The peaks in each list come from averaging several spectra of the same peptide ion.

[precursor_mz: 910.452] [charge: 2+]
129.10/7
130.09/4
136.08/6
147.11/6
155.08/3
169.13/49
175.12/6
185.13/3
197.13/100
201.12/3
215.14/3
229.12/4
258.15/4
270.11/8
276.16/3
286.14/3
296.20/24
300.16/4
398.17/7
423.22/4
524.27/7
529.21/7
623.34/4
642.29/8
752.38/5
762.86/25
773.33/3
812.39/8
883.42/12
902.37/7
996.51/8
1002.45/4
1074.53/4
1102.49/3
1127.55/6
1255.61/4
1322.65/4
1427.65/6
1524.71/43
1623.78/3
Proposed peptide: PVVPGDQMIMEVTFEK
Posterior probability: 0.99
Chemical formula: C81H130N18O25S2 | Cleavages seen: 13 of 15 | From protein: 3-hydroxyacyl-[acyl-carrier-protein] dehydratase FabZ (fabZ, P0A6Q6) | Position in protein: 104-119 | Protein's organism: Escherichia coli
Fragment assignments: y1-H2O 129.10, y1-NH3 130.09, y1 147.11, int PG 155.08, a2 169.13, b2 197.13, int VT 201.12, int EV 229.12, y2-H2O 258.15, int PGD 270.11, y2 276.16, b3 296.20, int PGDQ 398.17, y3 423.22, y4 524.27, int PGDQM 529.21, y5 623.34, int PGDQMI 642.29, y6 752.38, y13 2+ 762.86, y14 2+ 812.39, y7 883.42, y8 996.51, y9 1127.55, y10 1255.61, y12 1427.65, y13 1524.71, y14 1623.78

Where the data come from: The origin of the sample is Escherichia coli. Fragmentation used: HCD.